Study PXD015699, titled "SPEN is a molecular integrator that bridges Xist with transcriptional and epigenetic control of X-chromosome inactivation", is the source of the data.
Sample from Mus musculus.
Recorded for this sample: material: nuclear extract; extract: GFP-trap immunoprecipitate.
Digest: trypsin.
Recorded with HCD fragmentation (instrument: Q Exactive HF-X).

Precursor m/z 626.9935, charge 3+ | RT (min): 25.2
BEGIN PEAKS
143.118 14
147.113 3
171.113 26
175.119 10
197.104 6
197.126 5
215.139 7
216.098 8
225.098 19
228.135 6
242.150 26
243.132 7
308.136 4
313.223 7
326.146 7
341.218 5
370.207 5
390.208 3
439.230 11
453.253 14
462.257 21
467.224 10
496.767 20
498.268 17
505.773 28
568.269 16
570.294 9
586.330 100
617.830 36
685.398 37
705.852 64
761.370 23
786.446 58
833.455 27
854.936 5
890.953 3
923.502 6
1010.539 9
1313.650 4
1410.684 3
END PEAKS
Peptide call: VAAVQPPEEGPSRKDGNK (good, 90%)
Elemental formula: C79H131N25O28
Error: -0.5 ppm
Matched intensity: 28%
Neutral mass: 1877.959 Da
Order not fixed by the main ion series: V1-A2, P7-N17
Annotation: 143.12: a2; 147.11: y1; 171.11: b2; 242.15: b3; 313.22: a4; 341.22: b4; 370.21: AAVQ internal; 570.29: y16 3+; 705.85: y13 2+; 761.37: y14-NH3 2+; 854.94: y16 2+; 1313.65: y12; 1410.68: y13
Probably co-isolated: LESHTVPVQSR, 2+, precursor 626.84. Ions: 175.12: y1; 243.13: b2; 390.21: y3; 467.22: b4; 568.27: b5; 586.33: y5; 685.40: y6; 786.45: y7; 923.50: y8; 1010.54: y9